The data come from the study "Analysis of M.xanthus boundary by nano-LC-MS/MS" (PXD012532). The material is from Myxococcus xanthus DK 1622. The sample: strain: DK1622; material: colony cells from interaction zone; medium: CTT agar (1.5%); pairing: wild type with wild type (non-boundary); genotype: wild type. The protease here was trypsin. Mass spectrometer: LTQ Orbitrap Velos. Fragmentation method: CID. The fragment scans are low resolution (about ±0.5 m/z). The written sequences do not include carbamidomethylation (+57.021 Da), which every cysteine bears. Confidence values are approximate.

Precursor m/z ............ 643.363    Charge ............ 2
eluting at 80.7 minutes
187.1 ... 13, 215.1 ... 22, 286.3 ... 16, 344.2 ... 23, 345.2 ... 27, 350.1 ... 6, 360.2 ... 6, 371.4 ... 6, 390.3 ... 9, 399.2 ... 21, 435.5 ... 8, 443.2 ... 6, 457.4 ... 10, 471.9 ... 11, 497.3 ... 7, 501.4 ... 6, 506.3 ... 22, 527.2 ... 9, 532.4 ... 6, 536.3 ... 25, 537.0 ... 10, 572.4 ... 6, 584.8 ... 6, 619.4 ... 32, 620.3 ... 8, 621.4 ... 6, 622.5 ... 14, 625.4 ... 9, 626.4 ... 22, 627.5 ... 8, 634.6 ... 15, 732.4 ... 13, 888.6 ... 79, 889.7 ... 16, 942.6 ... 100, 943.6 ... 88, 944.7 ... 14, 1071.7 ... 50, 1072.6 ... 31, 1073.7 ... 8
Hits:
- TIEPIISAAWGK, firm, 99%
Mods: none
Elemental formula: C60H96N14O17
Bonds covered: 6 of 11
Taxon: Myxococcus xanthus
Observed mass: 1284.711 Da
Peak labels: y2-NH3 or a2 (187.1) | b2 (215.1) | b3 (344.2) | y3 (390.3) | y4-H2O (443.2) | y9++ (471.9) | y5 (532.4) | b5-H2O (536.3) | y6 (619.4) | y6 M+1 (620.3) | p-H2O++ (634.6) | y7 (732.4) | y9 (942.6) | y10 (1071.7) | y10 M+1 (1072.6)